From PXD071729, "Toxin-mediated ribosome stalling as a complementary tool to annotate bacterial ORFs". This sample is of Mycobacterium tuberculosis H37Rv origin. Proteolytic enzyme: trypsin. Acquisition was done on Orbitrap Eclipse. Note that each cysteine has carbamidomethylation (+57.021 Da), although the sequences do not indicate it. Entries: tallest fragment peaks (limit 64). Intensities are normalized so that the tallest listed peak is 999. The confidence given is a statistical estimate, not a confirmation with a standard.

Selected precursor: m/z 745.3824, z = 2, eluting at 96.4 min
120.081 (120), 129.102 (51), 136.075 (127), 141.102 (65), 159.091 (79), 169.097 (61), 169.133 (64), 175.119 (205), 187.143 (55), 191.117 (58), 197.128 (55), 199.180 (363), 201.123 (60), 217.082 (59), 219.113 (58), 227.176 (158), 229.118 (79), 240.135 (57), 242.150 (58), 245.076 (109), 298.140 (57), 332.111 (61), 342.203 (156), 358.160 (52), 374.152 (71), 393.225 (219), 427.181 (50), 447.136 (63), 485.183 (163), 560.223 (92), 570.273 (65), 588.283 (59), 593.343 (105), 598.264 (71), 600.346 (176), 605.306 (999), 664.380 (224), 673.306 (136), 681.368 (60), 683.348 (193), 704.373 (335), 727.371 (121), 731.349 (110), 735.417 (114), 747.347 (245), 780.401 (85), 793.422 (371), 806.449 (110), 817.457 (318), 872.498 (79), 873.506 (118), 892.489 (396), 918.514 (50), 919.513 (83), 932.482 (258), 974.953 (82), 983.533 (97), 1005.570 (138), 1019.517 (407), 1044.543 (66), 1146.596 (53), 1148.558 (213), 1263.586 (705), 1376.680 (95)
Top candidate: ILDESDLVPDAFR (99%)
Elemental formula: C66H104N16O23
Theoretical neutral mass: 1488.7460 Da
Precursor mass error: +2.8 ppm
Matched intensity: 57%
Bond coverage: 10 of 12
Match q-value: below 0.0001
Protein match: Probable amino acid decarboxylase (adi, I6X4K0)
Explained peaks:
120.081 120 F immonium
129.102 51 ?
136.075 127 ?
141.102 65 ?
159.091 79 ?
169.097 61 ?
169.133 64 int VP-CO
175.119 205 y1
187.143 55 ?
191.117 58 int AF-CO
197.128 55 int VP
199.180 363 a2
201.123 60 int LD-CO
217.082 59 int ES
219.113 58 int AF
227.176 158 b2
229.118 79 int LD
240.135 57 ?
242.150 58 ?
245.076 109 int DE
298.140 57 ?
332.111 61 int DES
342.203 156 b3
358.160 52 int LDE
374.152 71 ?
393.225 219 y3
427.181 50 ?
447.136 63 int DESD
485.183 163 ?
560.223 92 ?
570.273 65 ?
588.283 59 y5-NH3
593.343 105 ?
598.264 71 ?
600.346 176 ?
605.306 999 y5
664.380 224 ?
673.306 136 b6
681.368 60 ?
683.348 193 ?
704.373 335 y6
727.371 121 ?
731.349 110 ?
735.417 114 ?
747.347 245 ?
780.401 85 ?
793.422 371 ?
806.449 110 ?
817.457 318 y7
872.498 79 ?
873.506 118 ?
892.489 396 ?
918.514 50 ?
919.513 83 ?
932.482 258 y8
974.953 82 ?
983.533 97 ?
1005.570 138 ?
1019.517 407 y9
1044.543 66 ?
1146.596 53 ?
1148.558 213 y10
1263.586 705 y11
1376.680 95 y12